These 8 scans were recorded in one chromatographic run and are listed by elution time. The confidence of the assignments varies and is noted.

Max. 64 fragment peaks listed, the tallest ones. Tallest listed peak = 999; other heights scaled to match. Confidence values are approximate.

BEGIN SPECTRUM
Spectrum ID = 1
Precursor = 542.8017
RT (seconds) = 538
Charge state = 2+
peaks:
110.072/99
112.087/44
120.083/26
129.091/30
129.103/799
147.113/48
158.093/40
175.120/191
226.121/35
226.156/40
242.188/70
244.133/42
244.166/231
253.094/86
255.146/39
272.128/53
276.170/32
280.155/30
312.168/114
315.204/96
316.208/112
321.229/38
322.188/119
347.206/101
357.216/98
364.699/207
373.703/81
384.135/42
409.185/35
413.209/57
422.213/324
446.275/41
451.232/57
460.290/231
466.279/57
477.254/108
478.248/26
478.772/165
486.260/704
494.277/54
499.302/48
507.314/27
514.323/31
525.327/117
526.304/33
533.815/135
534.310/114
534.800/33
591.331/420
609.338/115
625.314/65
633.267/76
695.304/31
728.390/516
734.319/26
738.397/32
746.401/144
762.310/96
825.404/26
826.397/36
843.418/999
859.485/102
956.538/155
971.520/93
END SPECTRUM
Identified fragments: y_1 +R 175.120, y_2 +T 276.170, y_3 +A 347.206, y_4 +L 460.290, y_5 +M 591.331, y_6 +H 728.390, y_6++ 364.699, y_7 +D 843.418, y_7++ 422.213, y_8 +K 971.520, y_8++ 486.260, b_2 +IK 242.188, b_3 +D 357.216, b_4 +H 494.277, b_5 +M 625.314, b_6 +L 738.397, y_1-NH3 158.093, y_7-H2O 825.404, y_7-NH3 826.397, y_7-H2O++ 413.209, a_4 466.279, int(KD) 244.133, int(DH) 253.094, int(DHM) 384.135, immonium H 110.072, immonium R-NH3 112.087
Top hit: IKDHMLATR, 99%
Precursor error: +2.7 ppm

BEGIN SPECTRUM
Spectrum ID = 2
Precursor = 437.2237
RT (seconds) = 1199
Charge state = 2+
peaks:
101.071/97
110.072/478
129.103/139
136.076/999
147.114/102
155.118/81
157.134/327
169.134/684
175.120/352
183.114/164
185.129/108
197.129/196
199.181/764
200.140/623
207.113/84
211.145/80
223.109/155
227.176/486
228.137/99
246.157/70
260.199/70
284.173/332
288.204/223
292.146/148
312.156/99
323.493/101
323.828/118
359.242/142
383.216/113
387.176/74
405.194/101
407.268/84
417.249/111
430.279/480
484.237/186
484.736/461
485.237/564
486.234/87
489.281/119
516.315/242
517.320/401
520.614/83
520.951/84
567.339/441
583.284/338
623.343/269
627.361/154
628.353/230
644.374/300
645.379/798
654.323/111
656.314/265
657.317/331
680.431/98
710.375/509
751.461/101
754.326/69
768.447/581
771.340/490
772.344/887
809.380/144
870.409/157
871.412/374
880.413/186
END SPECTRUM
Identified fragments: y_1 +K 147.114, y_2 +L 260.199, y_3 +F 407.268, y_5 +SE 623.343, y_6 +S 710.375, y_1-H2O 129.103, a_2 223.109, immonium Y 136.076
Top hit: YSSEFLK, 90%
Precursor error: +5.6 ppm
Probable second peptide in the scan: ILLPVDGSEHAR (3+), giving y_1 175.120, b_2 227.176, y_2 246.157, y_3 383.216, y_6 656.314, y_7 771.340, y_8 870.409

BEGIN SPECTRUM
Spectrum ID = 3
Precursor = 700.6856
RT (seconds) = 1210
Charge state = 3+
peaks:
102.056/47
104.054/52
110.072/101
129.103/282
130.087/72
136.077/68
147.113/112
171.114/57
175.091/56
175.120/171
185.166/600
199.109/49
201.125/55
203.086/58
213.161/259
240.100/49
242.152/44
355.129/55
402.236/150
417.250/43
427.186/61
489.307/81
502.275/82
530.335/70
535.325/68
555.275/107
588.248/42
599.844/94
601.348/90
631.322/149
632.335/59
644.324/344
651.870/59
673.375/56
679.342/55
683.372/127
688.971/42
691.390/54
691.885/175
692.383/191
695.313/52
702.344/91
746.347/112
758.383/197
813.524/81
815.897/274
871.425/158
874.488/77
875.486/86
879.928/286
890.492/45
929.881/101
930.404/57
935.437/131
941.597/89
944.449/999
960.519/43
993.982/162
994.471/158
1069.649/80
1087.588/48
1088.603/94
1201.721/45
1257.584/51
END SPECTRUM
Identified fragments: y_1 +R 175.120, y_4 +AQQ 502.275, y_5 +E 631.322, y_6 +D 746.347, y_11++ 644.324, y_13++ +LD 758.383, y_14++ +D 815.897, y_15++ +Q 879.928, y_16++ +E 944.449, y_17++ +V 993.982, b_2 +LV 213.161, y_16-H2O++ 935.437, a_2 185.166, int(SL) 201.125, immonium E 102.056
Top hit: LVEQDLDARNSLDEAQQR, 99%
Precursor error: +5.1 ppm

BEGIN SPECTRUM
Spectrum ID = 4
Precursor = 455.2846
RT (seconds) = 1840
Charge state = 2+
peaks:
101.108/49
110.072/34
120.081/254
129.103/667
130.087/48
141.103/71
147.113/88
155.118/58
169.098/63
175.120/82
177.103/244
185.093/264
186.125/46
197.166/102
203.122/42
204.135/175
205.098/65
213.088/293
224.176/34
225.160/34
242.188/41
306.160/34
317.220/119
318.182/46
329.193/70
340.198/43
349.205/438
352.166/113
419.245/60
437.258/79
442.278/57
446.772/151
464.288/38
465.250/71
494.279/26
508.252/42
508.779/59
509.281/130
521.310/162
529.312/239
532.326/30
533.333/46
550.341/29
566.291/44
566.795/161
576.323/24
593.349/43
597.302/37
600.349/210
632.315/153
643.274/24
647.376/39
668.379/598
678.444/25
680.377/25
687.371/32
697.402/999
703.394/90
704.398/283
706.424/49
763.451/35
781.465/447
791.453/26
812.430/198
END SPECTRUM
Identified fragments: y_1 +K 147.113, y_2 +G 204.135, y_3 +L 317.220, y_4 +F 464.288, y_5 +G 521.310, y_6 +F 668.379, y_7 +L 781.465, b_2 +KL 242.188, b_5 +FGF 593.349, b_7 +LG 763.451, y_1-H2O 129.103, y_1-NH3 130.087, y_2-H2O 186.125, b_2-H2O 224.176, b_2-NH3 225.160, b_5-NH3 576.323, a_1 101.108, p-NH3++ 446.772, int(LFG) 318.182, int(FGF) 352.166, int(LFGF) 465.250, immonium F 120.081
Top hit: KLFGFLGK, 99%
Precursor error: +6.9 ppm

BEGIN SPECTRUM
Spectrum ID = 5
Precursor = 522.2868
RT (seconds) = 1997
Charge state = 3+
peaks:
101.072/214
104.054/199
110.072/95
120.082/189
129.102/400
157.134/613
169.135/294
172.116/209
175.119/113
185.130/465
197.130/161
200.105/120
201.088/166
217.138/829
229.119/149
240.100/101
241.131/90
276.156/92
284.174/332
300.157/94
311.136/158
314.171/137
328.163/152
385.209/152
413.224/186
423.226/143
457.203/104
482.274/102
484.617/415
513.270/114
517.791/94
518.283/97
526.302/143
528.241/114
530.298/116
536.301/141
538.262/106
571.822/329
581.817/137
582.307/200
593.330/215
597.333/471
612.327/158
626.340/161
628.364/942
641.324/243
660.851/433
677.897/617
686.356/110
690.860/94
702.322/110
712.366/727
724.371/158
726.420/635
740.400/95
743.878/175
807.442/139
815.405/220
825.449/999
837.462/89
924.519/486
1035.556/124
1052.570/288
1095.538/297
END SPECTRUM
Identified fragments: y_2 +HK 284.174, y_4 +LE 526.302, y_5 +A 597.333, y_6 +D 712.366, y_7 +L 825.449, y_7++ 413.224, y_8 +V 924.519, y_9 +Q 1052.570, y_11++ +AQ 626.340, y_12++ +E 690.860, b_2 +LA 185.130, b_3 +E 314.171, b_4 +A 385.209, b_5 +Q 513.270, b_6 +Q 641.324, b_7 +V 740.400, y_1-H2O 129.102, y_7-H2O 807.442, y_9-NH3 1035.556, y_9-H2O++ 517.791, y_9-NH3++ 518.283, y_10-H2O++ 581.817, y_10-NH3++ 582.307, a_2 157.134, int(AQ) 200.105, int(AE) 201.088, int(LD) 229.119, int(LDA) 300.157, int(AQQ) 328.163, int(EAQQ) 457.203, immonium Q 101.072, immonium H 110.072
Top hit: LAEAQQVLDALEHK, 99%
Precursor error: +8.2 ppm

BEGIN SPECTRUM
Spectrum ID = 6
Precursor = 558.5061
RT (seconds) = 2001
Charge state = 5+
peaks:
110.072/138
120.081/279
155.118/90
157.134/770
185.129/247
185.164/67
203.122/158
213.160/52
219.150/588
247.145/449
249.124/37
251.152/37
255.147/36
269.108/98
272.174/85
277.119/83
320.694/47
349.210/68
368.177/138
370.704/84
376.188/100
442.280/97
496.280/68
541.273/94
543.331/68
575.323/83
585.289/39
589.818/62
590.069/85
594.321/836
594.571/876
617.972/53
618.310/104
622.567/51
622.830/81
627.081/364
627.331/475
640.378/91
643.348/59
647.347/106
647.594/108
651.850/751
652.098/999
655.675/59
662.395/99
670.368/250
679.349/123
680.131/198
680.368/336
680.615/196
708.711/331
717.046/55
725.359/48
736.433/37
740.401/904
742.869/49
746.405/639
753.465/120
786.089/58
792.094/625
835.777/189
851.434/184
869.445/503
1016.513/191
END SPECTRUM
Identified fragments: y_2 +PR 272.174, y_4 +GL 442.280, y_5 +T 543.331, y_6 +P 640.378, y_6++ 320.694, y_7 +I 753.465, y_12++ 662.395, y_15+++ +RED 575.323, y_18+++ +GLD 670.368, y_19+++ +D 708.711, y_20+++ +L 746.405, y_21+++ +H 792.094, y_22+++ +M 835.777, b_2 +AL 185.129, b_18+++ 679.349, b_19+++ +I 717.046, y_2-NH3 255.147, y_7-NH3 736.433, a_2 157.134, int(VMH) 368.177, immonium H 110.072
Top hit: ALVMHLDGLDREDVSRLDIPTGLPR, 99%
Precursor error: +8.6 ppm
Probable second peptide in the scan: VFEPFFTTK (2+), giving b_2 247.145, y_3 349.210, b_3 376.188, y_4 496.280, y_5 643.348, y_6 740.401, y_7 869.445, y_8 1016.513

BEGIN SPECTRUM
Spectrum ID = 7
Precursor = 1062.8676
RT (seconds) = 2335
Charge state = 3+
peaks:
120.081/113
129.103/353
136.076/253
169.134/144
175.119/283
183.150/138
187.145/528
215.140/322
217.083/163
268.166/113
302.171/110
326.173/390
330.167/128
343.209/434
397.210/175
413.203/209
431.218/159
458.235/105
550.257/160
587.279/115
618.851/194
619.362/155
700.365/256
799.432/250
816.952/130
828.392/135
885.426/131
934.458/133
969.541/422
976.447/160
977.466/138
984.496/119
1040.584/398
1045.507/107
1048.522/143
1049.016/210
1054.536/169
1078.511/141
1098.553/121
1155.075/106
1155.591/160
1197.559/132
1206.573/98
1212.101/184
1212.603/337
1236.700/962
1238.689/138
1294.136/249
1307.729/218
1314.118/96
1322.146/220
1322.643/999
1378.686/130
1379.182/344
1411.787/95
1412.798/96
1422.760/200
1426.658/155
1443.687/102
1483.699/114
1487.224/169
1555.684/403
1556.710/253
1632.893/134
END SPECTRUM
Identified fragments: y_1 +R 175.119, y_4 +PYD 550.257, y_8 977.466, y_10 +GY 1197.559, y_15++ 828.392, y_17++ +VL 934.458, y_19++ +EV 1048.522, y_21++ +NV 1155.075, y_22++ +N 1212.101, y_24++ +GY 1322.146, y_25++ +L 1378.686, b_2 +TL 215.140, b_3 +S 302.171, b_4 +E 431.218, b_4-H2O 413.203, a_2 187.145, int(LSE) 330.167, immonium Y 136.076, y_19++ 13C 1049.016, y_22++ 13C 1212.603, y_25++ 13C 1379.182
Top hit: TLSELGYNNVEVVLGDGTKGYLENAPYDR, 99%
Precursor error: +9.2 ppm

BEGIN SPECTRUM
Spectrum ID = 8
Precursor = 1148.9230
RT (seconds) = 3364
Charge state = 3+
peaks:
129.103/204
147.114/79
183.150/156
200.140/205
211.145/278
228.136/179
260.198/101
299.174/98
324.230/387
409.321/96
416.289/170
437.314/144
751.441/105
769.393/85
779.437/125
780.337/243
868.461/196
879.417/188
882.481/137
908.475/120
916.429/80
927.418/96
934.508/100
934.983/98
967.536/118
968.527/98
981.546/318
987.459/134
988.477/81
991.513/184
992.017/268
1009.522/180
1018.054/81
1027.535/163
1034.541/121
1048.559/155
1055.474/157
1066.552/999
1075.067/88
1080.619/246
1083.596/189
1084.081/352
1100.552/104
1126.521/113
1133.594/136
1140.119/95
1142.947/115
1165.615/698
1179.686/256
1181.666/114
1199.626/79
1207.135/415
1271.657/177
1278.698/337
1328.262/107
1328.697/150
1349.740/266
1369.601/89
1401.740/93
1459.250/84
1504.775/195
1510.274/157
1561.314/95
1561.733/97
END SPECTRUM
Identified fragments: y_1 +K 147.114, y_21++ 1207.135, y_22++ +E 1271.657, y_24++ +FL 1401.740, y_25++ +D 1459.250, b_2 +NI 228.136, b_3 +A 299.174, y_1-H2O 129.103, a_2 200.140
Top hit: NIAQTDFLEPASEQLSDIDRELLELIEQSK, 60%
Probable second peptide in the scan: IPLLGQEMVVVKLDTDDDLAIVGTEAYEGVIK (3+), giving b_2 211.145, y_2 260.198, b_3 324.230, y_4 416.289, b_4 437.314, b_7 751.441, y_7 779.437, b_8 882.481, y_8 908.475, b_9 981.546, y_9 1009.522, y_10 1066.552, b_10 1080.619, y_11 1165.615, b_11 1179.686, y_12 1278.698, y_13 1349.740

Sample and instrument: Organisms in this study: Nitratidesulfovibrio vulgaris str. Hildenborough and Methanococcus maripaludis S2. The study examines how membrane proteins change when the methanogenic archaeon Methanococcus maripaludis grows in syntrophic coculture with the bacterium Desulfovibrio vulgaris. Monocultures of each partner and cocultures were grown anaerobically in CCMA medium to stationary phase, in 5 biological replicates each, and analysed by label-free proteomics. Conditions of this sample: material: whole cells; medium: CCMA medium, anaerobic, 37 °C; time: stationary phase. Cleavage enzyme: trypsin. Acquisition: HCD on Orbitrap Exploris 480.